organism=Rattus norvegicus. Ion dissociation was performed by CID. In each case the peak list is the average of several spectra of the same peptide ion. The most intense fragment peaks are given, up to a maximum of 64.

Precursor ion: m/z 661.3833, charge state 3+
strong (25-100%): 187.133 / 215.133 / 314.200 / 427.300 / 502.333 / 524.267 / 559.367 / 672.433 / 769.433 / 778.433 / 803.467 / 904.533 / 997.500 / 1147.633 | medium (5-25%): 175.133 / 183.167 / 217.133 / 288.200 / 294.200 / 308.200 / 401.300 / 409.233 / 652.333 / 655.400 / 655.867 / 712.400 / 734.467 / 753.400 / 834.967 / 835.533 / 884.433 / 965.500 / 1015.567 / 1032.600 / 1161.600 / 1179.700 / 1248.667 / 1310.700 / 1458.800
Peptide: TIVLPPLTDQTMIGTLLR
Probability correct: 99%
Lower-ranked matches: none found
PTMs: none
Calculated monoisotopic mass: 1981.1282 Da
Matched intensity: 77%
Bond coverage: 14 of 17
Protein match: Protein unc-13 homolog A (Unc13a, Q62768)
Marked peaks: 215.133 b2 | 288.200 y2 | 308.200 int. LPP | 314.200 b3 | 401.300 y3 | 427.300 b4 | 502.333 y4 | 524.267 int. PPLTD | 559.367 y5 | 652.333 int. PPLTDQ | 655.400 parent-H2O+++ | 672.433 y6 | 734.467 b7 | 769.433 y14-H2O++ | 778.433 y14++ | 803.467 y7 | 834.967 y15++ | 835.533 b8 | 904.533 y8 | 1015.567 y9-NH3 | 1032.600 y9 | 1147.633 y10 | 1179.700 b11 | 1248.667 y11 | 1310.700 b12 | 1458.800 y13